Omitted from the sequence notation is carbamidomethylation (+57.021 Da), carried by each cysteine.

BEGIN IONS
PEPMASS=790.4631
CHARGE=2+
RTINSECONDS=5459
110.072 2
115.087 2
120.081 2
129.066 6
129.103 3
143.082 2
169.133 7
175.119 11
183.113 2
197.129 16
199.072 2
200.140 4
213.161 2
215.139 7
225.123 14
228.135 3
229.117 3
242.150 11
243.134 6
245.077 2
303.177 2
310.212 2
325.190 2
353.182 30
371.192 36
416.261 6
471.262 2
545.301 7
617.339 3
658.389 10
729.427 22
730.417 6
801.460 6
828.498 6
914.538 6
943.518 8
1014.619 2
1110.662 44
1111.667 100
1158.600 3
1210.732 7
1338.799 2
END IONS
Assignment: ELQVPVIALSQLNR - very strong
Mods: none
Chemical formula: C70H122N20O21
Theoretical neutral mass: 1578.9093 Da
Precursor mass error: +1.5 ppm
Observed mass: 1578.912 Da
Fragment matches: 175.119 [y1+ +R]; 617.339 [y5+]; 730.417 [y6+ +L]; 801.460 [y7+ +A]; 914.538 [y8+ +I]; 1110.662 [y10+ +PV]; 243.134 [b2+ +EL]; 371.192 [b3+ +Q]; 225.123 [b2-H2O+]; 353.182 [b3-H2O+]; 215.139 [a2+]; 169.133 [internal VP-CO]; 197.129 [internal VP]; 200.140 [internal QV-CO]; 213.161 [internal VI]; 228.135 [internal QV]; 310.212 [internal PVI]
Another precursor seems to contribute: AAVEGLDEVDLTSQDVAIEIQR (3+), giving 143.082 [b2+]; 242.150 [b3+]; 303.177 [y2+]; 416.261 [y3+]; 545.301 [y4+]; 658.389 [y5+]; 729.427 [y6+]; 828.498 [y7+]; 943.518 [y8+]

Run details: The sample material stems from Microbacterium sp. Experimental condition: strain: HG3. Proteolysis was carried out with trypsin. What were the spectra measured on? Q Exactive HF.